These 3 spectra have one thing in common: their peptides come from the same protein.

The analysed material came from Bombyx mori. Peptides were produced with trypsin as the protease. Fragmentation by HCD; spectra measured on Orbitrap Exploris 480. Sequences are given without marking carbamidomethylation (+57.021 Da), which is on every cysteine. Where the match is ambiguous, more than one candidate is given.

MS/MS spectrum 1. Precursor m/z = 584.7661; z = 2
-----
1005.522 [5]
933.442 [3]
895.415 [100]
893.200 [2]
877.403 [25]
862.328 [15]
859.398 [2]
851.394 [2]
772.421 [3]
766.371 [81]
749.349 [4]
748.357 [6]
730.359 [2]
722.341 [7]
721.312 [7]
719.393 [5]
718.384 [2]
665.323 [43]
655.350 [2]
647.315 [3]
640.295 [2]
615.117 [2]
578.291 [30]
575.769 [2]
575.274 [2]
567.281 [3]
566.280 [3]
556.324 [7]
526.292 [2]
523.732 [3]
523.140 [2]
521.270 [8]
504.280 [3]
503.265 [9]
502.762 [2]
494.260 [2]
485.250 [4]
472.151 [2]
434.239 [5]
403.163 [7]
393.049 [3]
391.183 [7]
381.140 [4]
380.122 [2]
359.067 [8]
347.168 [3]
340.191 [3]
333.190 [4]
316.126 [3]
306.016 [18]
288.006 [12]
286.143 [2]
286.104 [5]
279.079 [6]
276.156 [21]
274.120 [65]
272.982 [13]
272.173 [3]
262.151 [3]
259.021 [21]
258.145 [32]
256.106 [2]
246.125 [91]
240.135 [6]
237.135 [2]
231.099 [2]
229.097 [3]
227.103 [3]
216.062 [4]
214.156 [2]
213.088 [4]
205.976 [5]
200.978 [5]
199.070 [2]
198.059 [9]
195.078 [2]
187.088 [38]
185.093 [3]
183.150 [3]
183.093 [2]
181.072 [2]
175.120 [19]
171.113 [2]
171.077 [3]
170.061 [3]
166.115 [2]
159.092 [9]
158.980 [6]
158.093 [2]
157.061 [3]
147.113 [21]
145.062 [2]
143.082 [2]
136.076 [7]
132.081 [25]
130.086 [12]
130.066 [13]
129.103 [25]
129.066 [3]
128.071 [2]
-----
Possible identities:
  SWETSGSTASR - very high, 99%
Assignments: 175.120: y1, 262.151: y2, 333.190: y3, 434.239: y4, 521.270: y5, 578.291: y6, 665.323: y7, 766.371: y8, 895.415: y9, 274.120: b2, 403.163: b3, 158.093: y1-NH3, 647.315: y7-H2O, 748.357: y8-H2O, 749.349: y8-NH3, 877.403: y9-H2O, 256.106: b2-H2O, 246.125: a2, 145.062: internal SG, 213.088: internal ET-H2O, 231.099: internal ET, 159.092: W immonium

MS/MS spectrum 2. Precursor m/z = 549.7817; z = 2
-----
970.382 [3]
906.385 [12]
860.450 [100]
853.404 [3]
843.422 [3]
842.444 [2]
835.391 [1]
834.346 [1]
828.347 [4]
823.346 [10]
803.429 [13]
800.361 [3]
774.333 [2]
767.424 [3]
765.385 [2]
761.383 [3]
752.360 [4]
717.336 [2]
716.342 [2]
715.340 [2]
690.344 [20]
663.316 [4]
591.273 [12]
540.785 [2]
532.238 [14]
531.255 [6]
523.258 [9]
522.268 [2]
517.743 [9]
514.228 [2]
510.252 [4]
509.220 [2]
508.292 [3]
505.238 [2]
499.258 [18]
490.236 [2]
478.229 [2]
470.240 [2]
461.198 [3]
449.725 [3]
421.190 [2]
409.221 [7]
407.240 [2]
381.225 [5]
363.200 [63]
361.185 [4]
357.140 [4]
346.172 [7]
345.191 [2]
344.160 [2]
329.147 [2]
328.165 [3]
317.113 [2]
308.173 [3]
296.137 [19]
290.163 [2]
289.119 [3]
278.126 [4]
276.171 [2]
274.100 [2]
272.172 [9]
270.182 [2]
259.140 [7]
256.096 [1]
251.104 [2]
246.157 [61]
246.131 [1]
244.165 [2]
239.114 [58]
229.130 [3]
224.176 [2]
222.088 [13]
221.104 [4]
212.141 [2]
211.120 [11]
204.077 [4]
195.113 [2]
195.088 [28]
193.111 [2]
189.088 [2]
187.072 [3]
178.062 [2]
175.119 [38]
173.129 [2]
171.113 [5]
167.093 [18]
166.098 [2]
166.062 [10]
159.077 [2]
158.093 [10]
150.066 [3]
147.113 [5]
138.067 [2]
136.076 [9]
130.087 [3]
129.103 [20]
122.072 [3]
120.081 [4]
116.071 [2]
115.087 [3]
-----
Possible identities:
  THGLVTEDAR - very high, 99%
Assignments: 175.119: y1, 246.157: y2, 361.185: y3, 591.273: y5, 690.344: y6, 803.429: y7, 860.450: y8, 499.258: y9 2+, 239.114: b2, 296.137: b3, 409.221: b4, 508.292: b5, 853.404: b8, 158.093: y1-NH3, 229.130: y2-NH3, 344.160: y3-NH3, 842.444: y8-H2O, 843.422: y8-NH3, 221.104: b2-H2O, 278.126: b3-H2O, 835.391: b8-H2O, 211.120: a2, 381.225: a4, 159.077: internal DA-CO, 167.093: internal HG-CO, 171.113: internal GL, 187.072: internal DA, 195.088: internal HG, 270.182: internal GLV, 308.173: internal HGL, 407.240: internal HGLV

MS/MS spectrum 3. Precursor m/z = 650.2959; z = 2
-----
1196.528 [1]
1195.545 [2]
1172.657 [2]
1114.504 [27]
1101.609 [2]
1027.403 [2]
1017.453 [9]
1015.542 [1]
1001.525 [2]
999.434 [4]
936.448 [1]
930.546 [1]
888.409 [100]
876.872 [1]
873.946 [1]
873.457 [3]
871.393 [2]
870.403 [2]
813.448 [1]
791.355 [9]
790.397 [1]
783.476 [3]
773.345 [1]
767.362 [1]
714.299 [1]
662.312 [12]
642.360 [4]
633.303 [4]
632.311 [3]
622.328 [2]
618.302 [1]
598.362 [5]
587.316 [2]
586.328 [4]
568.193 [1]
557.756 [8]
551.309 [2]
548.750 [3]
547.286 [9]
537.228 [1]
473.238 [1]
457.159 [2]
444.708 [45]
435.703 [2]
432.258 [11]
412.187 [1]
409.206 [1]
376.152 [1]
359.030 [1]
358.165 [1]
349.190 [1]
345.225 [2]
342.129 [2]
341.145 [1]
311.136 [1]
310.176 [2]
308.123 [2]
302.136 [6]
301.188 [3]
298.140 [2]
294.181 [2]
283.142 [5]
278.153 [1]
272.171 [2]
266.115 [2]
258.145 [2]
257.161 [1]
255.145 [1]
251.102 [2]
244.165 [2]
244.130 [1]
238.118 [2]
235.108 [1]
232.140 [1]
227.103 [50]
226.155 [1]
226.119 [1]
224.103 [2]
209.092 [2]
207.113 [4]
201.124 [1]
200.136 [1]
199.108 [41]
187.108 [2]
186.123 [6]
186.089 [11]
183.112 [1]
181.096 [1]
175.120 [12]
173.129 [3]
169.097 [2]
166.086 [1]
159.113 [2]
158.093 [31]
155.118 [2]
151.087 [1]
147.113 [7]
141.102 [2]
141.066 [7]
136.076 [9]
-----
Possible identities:
  NAPEPEDDSAVR - very high, 99%
Assignments: 175.120: y1, 345.225: y3, 432.258: y4, 547.286: y5, 662.312: y6, 791.355: y7, 888.409: y8, 444.708: y8 2+, 1017.453: y9, 1114.504: y10, 557.756: y10 2+, 186.089: b2, 283.142: b3, 412.187: b4, 257.161: y2-NH3, 773.345: y7-H2O, 870.403: y8-H2O, 435.703: y8-H2O 2+, 999.434: y9-H2O, 548.750: y10-H2O 2+, 266.115: b3-NH3, 158.093: a2, 255.145: a3, 141.102: internal AP-CO, 169.097: internal AP, 199.108: internal PE-CO, 209.092: internal PE-H2O, 227.103: internal PE, 258.145: internal SAV, 298.140: internal APE, 342.129: internal PED, 457.159: internal PEDD

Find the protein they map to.
Arf-GAP domain-containing protein (101746692, A0A8R1WJT7).

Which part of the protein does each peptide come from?
THGLVTEDAR (95-104), NAPEPEDDSAVR (396-407), SWETSGSTASR (427-437).

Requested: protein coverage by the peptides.
Together they cover 33 out of 503 residues (7%).